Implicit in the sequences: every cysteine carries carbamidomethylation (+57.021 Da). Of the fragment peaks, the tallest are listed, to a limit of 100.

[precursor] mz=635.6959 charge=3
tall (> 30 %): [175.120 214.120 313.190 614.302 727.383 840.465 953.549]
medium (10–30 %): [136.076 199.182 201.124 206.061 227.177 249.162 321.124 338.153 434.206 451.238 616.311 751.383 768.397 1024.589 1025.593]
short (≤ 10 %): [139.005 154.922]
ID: VNVVQNNLALLIYLM[Dioxidation]R (confidence 0.90)
Modified residues: dioxidation on M15
Mass error: +5.5 ppm
Explained intensity: 92%
Cleavages seen: 11 of 15
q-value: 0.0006
Protein match: Transcription initiation factor TFIID subunit 6 (TAF6, P49848)
Location: 269-284
Species: Homo sapiens
Measured neutral mass: 1904.066 Da
Stretches of unproven order: V1-N2, V4-N7
Peak assignments: 136.076: immonium Y | 175.120: y1 | 199.182: LL-CO internal | 214.120: b2 | 227.177: LL internal | 313.190: b3 | 321.124: y2-NH3 | 338.153: y2 | 434.206: y3-NH3 | 451.238: y3 | 614.302: y4 | 727.383: y5 | 751.383: b7-NH3 | 768.397: b7 | 840.465: y6 | 953.549: y7 | 1024.589: y8 | 1025.593: y8 M+1

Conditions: Sample origin: Homo sapiens. Sample details: strain: Flp-In T-REx HEK293; material: cell lysate; genotype: stable expression of EGFP-CALCOCO1; treatment: bait: EGFP-CALCOCO1; extract: GFP immunoprecipitate. The digestion used trypsin. Setup: Q Exactive, HCD.